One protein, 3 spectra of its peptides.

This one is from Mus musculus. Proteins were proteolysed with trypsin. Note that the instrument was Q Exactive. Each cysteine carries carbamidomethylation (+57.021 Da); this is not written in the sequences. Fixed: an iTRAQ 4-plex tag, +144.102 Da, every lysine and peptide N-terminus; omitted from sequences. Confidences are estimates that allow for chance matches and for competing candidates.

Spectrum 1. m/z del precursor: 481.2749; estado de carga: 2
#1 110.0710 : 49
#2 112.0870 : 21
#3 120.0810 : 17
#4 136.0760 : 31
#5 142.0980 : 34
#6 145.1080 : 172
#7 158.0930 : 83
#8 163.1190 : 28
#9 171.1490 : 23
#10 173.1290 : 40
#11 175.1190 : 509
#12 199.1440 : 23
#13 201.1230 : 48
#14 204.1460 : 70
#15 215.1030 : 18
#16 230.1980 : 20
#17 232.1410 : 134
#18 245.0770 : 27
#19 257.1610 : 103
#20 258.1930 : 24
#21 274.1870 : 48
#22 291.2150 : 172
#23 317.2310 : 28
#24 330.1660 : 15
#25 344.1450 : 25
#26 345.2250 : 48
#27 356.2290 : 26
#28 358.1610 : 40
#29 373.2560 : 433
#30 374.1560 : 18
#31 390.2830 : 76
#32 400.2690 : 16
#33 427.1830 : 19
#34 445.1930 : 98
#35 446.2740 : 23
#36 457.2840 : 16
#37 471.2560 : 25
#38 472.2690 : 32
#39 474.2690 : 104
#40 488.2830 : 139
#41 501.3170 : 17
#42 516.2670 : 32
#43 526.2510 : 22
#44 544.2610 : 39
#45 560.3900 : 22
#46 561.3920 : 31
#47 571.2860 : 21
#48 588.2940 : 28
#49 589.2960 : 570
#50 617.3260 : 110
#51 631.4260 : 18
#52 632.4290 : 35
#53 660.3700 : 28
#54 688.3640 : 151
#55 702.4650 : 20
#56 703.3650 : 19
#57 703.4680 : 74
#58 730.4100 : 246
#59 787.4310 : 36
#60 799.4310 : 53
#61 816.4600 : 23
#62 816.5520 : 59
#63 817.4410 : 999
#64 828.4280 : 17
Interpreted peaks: 175.12 (y1 +R); 274.19 (y2 +V); 373.26 (y3 +V); 488.28 (y4 +D); 617.33 (y5 +E); 730.41 (y6 +L); 232.14 (b1 +S); 345.23 (b2 +L); 474.27 (b3 +E); 589.30 (b4 +D); 688.36 (b5 +V); 787.43 (b6 +V); 158.09 (y1-NH3); 257.16 (y2-NH3); 356.23 (y3-NH3); 471.26 (y4-NH3); 571.29 (b4-H2O); 204.15 (a1); 317.23 (a2); 446.27 (a3); 660.37 (a5); 472.27 (precursor-H2O++); 171.15 (int VV-CO); 199.14 (int VV); 215.10 (int DV); 245.08 (int ED); 344.15 (int EDV); 358.16 (int LED); 112.09 (Imm-R-NH3); 145.11 (whole tag)
Candidates, best first:
1. SLEDVVR	high, 99%

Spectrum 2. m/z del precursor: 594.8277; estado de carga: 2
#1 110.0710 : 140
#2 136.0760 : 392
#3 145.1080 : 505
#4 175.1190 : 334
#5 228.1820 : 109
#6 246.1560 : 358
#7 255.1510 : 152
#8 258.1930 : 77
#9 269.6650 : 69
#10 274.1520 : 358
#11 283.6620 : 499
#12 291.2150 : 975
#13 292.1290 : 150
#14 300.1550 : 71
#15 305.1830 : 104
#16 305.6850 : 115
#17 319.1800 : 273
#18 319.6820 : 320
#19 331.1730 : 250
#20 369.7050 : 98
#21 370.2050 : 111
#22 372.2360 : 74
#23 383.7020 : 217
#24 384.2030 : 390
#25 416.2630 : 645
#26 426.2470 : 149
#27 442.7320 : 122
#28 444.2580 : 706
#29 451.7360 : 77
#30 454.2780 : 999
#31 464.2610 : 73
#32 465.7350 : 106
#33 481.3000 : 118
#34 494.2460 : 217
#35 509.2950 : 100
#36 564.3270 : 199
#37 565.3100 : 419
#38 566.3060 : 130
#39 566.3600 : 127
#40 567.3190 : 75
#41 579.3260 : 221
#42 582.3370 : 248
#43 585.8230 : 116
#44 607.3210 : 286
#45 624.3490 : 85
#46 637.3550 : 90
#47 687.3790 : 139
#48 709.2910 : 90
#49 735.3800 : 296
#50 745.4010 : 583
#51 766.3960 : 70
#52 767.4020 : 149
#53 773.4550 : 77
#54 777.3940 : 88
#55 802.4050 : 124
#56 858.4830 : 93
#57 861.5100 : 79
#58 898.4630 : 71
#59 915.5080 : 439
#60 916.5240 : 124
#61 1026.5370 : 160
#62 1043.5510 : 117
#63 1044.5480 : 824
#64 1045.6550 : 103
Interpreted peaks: 291.22 (y1 +K); 454.28 (y2 +Y); 582.34 (y3 +Q); 745.40 (y4 +Y); 858.48 (y5 +L); 915.51 (y6 +G); 274.15 (b1 +E); 331.17 (b2 +G); 444.26 (b3 +L); 607.32 (b4 +Y); 735.38 (b5 +Q); 564.33 (y3-H2O); 565.31 (y3-NH3); 426.25 (b3-H2O); 246.16 (a1); 416.26 (a3); 579.33 (a4); 585.82 (precursor-H2O++); 292.13 (int YQ); 136.08 (Imm-Y); 145.11 (whole tag)
Candidates, best first:
1. EGLYQYK	high, 99%

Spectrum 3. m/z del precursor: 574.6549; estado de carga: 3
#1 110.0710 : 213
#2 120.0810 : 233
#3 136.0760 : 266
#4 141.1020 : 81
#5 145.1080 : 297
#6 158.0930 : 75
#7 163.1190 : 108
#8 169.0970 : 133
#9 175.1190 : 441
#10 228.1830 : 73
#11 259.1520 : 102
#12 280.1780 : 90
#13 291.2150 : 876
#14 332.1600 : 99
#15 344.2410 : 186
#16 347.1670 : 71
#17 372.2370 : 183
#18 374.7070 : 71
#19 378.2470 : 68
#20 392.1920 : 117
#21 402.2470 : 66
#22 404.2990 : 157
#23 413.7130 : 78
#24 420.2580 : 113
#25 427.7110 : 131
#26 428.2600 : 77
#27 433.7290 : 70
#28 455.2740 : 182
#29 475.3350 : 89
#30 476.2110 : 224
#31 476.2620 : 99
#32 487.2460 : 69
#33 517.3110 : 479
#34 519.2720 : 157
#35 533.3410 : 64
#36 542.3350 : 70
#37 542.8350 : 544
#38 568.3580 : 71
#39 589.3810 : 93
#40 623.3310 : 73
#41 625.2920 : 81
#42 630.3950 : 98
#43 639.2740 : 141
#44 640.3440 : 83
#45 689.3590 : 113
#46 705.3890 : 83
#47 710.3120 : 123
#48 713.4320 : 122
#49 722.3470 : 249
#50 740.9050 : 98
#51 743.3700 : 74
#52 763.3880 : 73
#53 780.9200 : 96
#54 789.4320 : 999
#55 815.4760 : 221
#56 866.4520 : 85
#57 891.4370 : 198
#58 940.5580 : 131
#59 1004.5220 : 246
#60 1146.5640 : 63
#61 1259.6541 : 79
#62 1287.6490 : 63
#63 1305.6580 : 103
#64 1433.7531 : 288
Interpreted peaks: 291.22 (y1 +K); 404.30 (y2 +L); 475.34 (y3 +A); 589.38 (y4 +N); 815.48 (y6 +PE); 705.39 (y10++); 740.91 (y11++ +A); 476.26 (b3 +PAY); 623.33 (b4 +F); 120.08 (Imm-F); 136.08 (Imm-Y); 145.11 (whole tag)
Candidates, best first:
1. PAYFQRPENALK	high, 99%

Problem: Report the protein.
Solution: Eukaryotic translation initiation factor 3 subunit A (Eif3a, P23116).

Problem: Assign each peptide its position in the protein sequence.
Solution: PAYFQRPENALK (2-13), EGLYQYK (69-75), SLEDVVR (85-91).

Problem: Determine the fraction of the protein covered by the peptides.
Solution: 26 of 1344 residues; coverage 2%.